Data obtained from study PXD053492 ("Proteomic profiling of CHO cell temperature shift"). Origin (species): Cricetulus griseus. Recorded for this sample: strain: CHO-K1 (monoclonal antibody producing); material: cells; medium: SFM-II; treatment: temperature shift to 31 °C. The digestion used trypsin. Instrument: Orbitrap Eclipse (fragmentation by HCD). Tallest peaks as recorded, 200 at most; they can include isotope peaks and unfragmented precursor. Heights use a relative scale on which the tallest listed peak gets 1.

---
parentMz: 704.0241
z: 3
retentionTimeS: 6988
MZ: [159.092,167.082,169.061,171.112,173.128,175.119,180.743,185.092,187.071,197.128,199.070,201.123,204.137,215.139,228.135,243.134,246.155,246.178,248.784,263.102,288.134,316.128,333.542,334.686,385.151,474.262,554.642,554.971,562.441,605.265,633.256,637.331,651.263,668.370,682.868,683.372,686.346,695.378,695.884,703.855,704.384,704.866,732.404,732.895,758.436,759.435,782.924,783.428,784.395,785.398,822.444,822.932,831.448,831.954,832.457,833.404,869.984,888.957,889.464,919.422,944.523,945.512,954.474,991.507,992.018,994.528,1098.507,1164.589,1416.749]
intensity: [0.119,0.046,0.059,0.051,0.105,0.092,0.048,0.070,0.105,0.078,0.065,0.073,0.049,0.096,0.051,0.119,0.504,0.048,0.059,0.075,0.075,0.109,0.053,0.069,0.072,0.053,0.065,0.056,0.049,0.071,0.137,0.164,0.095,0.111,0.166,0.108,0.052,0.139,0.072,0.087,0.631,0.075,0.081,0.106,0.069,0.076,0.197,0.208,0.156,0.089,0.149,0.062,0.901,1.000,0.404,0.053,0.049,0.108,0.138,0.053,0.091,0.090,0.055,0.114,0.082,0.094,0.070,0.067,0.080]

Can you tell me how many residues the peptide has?
Residues: 18.

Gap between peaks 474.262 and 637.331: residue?
The gap equals 163.069 and corresponds to tyrosine (Y), which has a residue mass of 163.063.

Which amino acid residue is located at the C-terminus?
Arginine, R.

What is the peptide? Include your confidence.
EGFDPTVVRDPLFYLDAR - very strong

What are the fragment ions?
175.119 = y1, 246.155 = y2, 474.262 = y4, 637.331 = y5, 784.395 = y6, 994.528 = y8, 682.868 = y11 2+, 732.404 = y12 2+, 782.924 = y13 2+, 831.448 = y14 2+, 888.957 = y15 2+, 187.071 = b2, 822.444 = y14-H2O 2+, 822.932 = y14-NH3 2+, 169.061 = b2-H2O, 316.128 = b3-H2O, 1098.507 = b10-H2O, 173.128 = int TV-CO, 201.123 = int TV, 263.102 = int FD, 668.370 = int PTVVRD, 683.372 = y11 2+ M+1, 783.428 = y13 2+ M+1, 785.398 = y6 M+1, 831.954 = y14 2+ M+1, 832.457 = y14 2+ M+2, 889.464 = y15 2+ M+1

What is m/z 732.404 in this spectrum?
The ion y12 2+ gives the peak at m/z 732.404; it corresponds to the last 12 residues (VVRDPLFYLDAR), charge 2+.

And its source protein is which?
Arachidonate--CoA ligase (I79_020398, G3I9Y6), residues 604 to 621; it is shared, with other genes numbering 2.